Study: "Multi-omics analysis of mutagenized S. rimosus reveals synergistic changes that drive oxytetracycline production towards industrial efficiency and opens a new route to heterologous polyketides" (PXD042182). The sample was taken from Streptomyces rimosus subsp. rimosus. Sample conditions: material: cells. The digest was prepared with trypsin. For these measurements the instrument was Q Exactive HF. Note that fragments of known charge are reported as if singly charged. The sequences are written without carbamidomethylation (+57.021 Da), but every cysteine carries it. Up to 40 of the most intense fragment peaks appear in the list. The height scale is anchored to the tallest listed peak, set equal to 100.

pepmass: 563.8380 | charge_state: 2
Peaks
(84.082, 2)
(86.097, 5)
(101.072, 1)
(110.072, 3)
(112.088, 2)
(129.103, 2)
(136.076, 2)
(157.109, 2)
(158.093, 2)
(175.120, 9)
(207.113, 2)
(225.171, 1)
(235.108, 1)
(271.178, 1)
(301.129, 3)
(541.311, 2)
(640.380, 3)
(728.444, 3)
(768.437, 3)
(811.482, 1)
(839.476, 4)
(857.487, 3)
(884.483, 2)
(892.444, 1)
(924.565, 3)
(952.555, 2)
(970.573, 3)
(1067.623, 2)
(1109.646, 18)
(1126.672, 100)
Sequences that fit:
#1 RLEAAVQALR [99%]
Formula: C48H87N17O14
From protein: Catalase (bca2, A0ABY3YYN6)
Precursor neutral mass: 1125.661 Da
Order taken from the database: none
Ions assigned:
ion	m/z
immonium L/I	86.097
immonium Q	101.072
immonium R-NH3	112.088
y1-H2O	157.109
y1-NH3	158.093
y1	175.120
y2-NH3	271.178
b5	541.311
b6	640.380
y7	728.444
b7	768.437
a8	811.482
b8	839.476
y8	857.487
a9	924.565
b9	952.555
y9	970.573
parent	1126.672